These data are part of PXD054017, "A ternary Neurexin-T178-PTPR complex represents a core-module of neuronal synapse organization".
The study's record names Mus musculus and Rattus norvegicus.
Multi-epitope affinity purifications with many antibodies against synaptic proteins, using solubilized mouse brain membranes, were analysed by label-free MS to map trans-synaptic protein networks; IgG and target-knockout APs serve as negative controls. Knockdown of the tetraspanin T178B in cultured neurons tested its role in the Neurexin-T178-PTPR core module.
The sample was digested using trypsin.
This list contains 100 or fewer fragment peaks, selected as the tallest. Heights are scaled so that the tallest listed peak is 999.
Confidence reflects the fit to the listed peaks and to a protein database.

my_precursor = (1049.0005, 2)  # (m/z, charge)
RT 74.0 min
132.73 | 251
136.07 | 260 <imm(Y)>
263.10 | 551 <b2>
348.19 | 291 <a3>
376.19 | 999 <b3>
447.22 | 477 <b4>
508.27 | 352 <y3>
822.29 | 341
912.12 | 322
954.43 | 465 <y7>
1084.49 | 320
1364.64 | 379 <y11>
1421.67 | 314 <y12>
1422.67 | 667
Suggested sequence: [Formyl]-AYIATQGPLAETTEDFWR, uncertain, 40%; alternatively anything else, uncertain, 60%
Measured neutral mass: 2095.986 Da